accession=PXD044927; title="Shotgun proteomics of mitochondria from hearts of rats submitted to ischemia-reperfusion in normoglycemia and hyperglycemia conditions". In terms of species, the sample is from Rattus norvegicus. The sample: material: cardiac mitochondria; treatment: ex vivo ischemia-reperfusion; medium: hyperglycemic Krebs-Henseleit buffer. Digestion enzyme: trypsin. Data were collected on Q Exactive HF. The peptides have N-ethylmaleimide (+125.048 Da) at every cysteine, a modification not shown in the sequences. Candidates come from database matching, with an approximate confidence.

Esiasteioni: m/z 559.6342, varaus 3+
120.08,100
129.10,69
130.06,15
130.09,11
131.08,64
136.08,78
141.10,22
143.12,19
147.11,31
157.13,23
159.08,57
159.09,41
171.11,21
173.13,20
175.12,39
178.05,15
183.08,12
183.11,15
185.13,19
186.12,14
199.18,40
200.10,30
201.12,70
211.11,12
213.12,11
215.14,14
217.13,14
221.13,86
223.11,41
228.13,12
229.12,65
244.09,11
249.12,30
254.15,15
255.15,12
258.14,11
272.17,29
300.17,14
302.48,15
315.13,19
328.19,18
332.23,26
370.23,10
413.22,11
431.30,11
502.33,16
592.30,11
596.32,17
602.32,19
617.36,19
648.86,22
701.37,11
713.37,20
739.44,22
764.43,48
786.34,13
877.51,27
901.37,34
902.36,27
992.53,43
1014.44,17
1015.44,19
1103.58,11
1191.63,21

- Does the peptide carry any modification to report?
  No, none to report.

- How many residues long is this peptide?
  Number of residues: 16.

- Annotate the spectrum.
  120.08  imm(F)
129.10  y_1-H2O+
130.09  y_1-NH3+
131.08  a_2+
147.11  y_1+
159.08  b_2+
228.13  internal-AVG
258.14  b_3+
315.13  internal-AQD
328.19  internal-VEV
332.23  y_3+
431.30  y_4+
502.33  y_5+
596.32  y_11++
617.36  y_6+
701.37  y_13-H2O++
764.43  y_7+
877.51  y_8+
992.53  y_9+
1103.58  y_10-NH3+
1191.63  y_11+

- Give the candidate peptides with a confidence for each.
  SAVEVAQDIFDAVGKK
Reliability: 0.99

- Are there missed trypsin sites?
  1 (after K15).

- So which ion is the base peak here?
  m/z 120.08, ion imm(F), the immonium ion of phenylalanine.

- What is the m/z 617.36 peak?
  Assignment for m/z 617.36: y_6+, i.e. the last 6 residues (DAVGKK), charge 1+.

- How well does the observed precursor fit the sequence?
  Computed m/z 559.6333, giving +1.6 ppm error.